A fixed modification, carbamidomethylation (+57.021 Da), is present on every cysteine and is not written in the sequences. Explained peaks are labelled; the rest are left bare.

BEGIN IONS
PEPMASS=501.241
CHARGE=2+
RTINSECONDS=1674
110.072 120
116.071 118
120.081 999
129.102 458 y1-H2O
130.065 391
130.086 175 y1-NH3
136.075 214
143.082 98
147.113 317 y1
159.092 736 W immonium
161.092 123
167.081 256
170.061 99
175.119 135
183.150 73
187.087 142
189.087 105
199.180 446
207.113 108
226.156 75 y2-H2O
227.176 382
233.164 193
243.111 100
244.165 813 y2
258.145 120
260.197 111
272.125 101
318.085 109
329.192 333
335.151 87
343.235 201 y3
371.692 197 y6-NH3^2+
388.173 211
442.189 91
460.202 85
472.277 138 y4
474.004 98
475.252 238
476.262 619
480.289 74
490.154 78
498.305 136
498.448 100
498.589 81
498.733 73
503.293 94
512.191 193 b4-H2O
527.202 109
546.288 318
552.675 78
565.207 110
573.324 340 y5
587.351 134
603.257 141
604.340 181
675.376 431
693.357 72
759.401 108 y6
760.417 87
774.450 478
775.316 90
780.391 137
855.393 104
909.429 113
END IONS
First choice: [Glu->pyro-Glu]-EMWTEVPK
Conf.: more likely than not, 75%

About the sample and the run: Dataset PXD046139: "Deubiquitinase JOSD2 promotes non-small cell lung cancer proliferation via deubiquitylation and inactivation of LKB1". Species sampled: Homo sapiens. Recorded for this sample: material: cell lysate affinity pull-down. The proteins had been digested by trypsin. Instrument: Q Exactive Plus; fragmentation: HCD.